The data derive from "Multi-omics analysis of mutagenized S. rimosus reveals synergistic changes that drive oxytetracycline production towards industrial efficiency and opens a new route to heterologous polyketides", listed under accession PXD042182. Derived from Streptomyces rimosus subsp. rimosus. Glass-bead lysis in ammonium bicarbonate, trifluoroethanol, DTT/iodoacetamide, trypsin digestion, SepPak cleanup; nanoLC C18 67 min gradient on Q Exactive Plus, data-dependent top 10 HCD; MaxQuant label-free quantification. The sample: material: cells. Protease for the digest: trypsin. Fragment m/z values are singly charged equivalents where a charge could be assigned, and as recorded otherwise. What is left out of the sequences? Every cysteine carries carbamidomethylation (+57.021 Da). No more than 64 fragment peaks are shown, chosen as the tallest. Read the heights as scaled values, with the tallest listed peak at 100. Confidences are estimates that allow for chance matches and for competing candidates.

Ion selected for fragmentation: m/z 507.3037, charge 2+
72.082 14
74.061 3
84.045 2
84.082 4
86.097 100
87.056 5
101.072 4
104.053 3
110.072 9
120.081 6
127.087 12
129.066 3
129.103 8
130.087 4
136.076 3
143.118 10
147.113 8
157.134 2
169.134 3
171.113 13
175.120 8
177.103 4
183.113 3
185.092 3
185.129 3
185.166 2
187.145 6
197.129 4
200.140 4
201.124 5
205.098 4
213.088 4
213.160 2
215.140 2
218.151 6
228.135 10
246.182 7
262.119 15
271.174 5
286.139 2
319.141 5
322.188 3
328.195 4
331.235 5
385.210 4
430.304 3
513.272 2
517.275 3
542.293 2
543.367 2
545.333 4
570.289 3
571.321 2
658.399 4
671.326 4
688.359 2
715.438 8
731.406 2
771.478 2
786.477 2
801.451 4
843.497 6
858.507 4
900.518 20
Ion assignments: 147.113 = y1 +K, 218.151 = y2 +A, 331.235 = y3 +I, 430.304 = y4 +V, 545.333 = y5 +D, 715.438 = y7 +GI, 786.477 = y8 +A, 843.497 = y9 +G, 900.518 = y10 +G, 171.113 = b2 +IG, 228.135 = b3 +G, 129.103 = y1-18, 130.087 = y1-17, 201.124 = y2-17, 143.118 = a2, 200.140 = a3, 101.072 = int(GA-28), 129.066 = int(GA), 157.134 = int(IA-28), 185.129 = int(IA), 185.166 = int(VI-28), 213.160 = int(VI), 286.139 = int(GID), 385.210 = int(GIDV), 72.082 = Imm-V, 84.082 = Imm-K-17, 86.097 = Imm-L/I
Potential peptides:
  IGGAGIDVIAK (99%)
Calculated monoisotopic mass: 1012.5917 Da
Error: +1.1 ppm
Explained intensity: 62%
Bond coverage: 9 of 10
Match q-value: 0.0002
Source protein: Glutamate synthase (NADPH) large chain (gltB1, A0ABY3ZAX9)
Neutral mass: 1012.593 Da